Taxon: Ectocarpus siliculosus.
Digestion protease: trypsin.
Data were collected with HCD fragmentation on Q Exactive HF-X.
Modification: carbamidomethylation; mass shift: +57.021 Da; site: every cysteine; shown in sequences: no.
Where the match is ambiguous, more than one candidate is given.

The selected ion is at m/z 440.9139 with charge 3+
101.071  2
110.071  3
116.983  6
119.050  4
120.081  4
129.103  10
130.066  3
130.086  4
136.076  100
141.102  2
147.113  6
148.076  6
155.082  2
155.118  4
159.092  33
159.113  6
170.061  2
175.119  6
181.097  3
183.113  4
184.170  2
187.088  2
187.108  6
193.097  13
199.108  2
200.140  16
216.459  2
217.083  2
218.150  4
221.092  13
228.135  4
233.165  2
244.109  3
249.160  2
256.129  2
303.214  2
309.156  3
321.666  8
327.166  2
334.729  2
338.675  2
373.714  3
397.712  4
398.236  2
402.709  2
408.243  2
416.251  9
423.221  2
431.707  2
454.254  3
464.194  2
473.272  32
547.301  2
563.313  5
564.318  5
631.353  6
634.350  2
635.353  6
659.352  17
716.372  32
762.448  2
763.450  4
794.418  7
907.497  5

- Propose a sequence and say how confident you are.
  NISVLYAQEKR
Reliability: confident

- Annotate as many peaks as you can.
  101.071 (imm Q); 136.076 (imm Y); 175.119 (y1); 200.140 (a2); 228.135 (b2); 303.214 (y2); 397.712 (y6++); 454.254 (y7++); 547.301 (y9++); 631.353 (y5); 794.418 (y6); 907.497 (y7)
Probable second peptide in the scan: YGWGPTAK, 2+, precursor 440.22. Ions: 147.113 (y1); 218.150 (y2); 221.092 (b2); 416.251 (y4); 464.194 (b4); 473.272 (y5); 659.352 (y6); 716.372 (y7)